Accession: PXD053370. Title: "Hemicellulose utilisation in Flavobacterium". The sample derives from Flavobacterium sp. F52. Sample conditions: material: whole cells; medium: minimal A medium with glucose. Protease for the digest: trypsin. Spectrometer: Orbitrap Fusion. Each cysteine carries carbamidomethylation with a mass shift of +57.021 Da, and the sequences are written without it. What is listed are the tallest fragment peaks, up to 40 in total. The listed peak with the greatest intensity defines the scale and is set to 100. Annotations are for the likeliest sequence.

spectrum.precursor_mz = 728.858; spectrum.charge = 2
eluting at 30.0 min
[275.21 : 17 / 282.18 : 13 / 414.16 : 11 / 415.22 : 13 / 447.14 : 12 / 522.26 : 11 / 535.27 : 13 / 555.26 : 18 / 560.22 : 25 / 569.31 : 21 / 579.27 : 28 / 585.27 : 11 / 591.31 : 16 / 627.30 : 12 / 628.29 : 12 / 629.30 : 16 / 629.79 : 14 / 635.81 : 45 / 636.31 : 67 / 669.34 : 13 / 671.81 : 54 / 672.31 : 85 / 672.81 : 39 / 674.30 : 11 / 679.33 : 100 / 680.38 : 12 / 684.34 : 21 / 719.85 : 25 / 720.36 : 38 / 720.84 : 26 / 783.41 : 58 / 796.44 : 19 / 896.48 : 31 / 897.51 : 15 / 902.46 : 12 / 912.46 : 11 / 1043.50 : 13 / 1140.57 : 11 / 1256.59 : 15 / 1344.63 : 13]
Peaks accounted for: 555.26 is y4, 796.44 is y6 +KI, 579.27 is y9++ +DMD, 635.81 is y10++ +L, 679.33 is y11++ +S, 415.22 is b4, 902.46 is b8, 627.30 is y10-NH3++, 282.18 is b3-H2O, 719.85 is precursor-H2O++, 720.36 is precursor-NH3++, 636.31 is y10++ M+1
Peptide: VSLDMDKINYMK (0.99)
PTMs: none
Theoretical neutral mass: 1455.7102 Da
Share of listed intensity explained: 39%
Cleavages seen: 6 of 11
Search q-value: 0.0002
Neutral mass: 1455.701 Da